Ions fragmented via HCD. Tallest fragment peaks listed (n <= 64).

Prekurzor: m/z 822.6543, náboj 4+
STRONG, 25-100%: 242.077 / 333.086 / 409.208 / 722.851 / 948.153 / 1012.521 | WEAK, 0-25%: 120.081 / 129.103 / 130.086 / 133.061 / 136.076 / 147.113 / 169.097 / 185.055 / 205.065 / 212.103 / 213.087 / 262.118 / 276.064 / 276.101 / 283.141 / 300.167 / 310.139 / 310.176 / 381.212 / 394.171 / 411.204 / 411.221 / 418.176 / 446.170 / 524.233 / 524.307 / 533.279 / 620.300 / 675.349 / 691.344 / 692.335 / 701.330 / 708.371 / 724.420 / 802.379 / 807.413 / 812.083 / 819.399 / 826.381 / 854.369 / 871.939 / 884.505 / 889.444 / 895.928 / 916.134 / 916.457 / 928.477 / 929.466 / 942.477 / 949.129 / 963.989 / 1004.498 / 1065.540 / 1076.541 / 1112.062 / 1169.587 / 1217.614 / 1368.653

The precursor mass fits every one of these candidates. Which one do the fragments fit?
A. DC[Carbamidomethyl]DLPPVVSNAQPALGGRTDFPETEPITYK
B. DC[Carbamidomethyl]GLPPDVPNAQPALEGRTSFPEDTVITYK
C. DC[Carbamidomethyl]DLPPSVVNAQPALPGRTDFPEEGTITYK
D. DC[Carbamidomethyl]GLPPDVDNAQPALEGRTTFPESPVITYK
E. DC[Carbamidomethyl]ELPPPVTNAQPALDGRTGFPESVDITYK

B fits best. Per candidate, the matched b and y ions number 5 for A, 22 for B, 5 for C, 11 for D and 5 for E.

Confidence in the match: 99%
Peak assignments:
120.081: F immonium
129.103: y1-H2O
130.086: y1-NH3
136.076: Y immonium
147.113: y1
169.097: internal-PA
212.103: internal-PN
213.087: internal-PD
276.064: b2
283.141: internal-PNA
310.139: internal-PPD
310.176: y2
333.086: b3
409.208: internal-PPDV
411.221: y3
418.176: a4
446.170: b4
524.307: y4
533.279: y9 2+
620.300: internal-PPDVPN
675.349: y18 3+
692.335: y12-NH3 2+
724.420: y6
807.413: y14 2+
812.083: y22 3+
826.381: a8
854.369: b8
871.939: y15 2+
928.477: y16 2+
948.153: y26 3+
963.989: y17 2+
1012.521: y18 2+
1065.540: y9
1076.541: y19 2+
1112.062: y20 2+
1217.614: y22 2+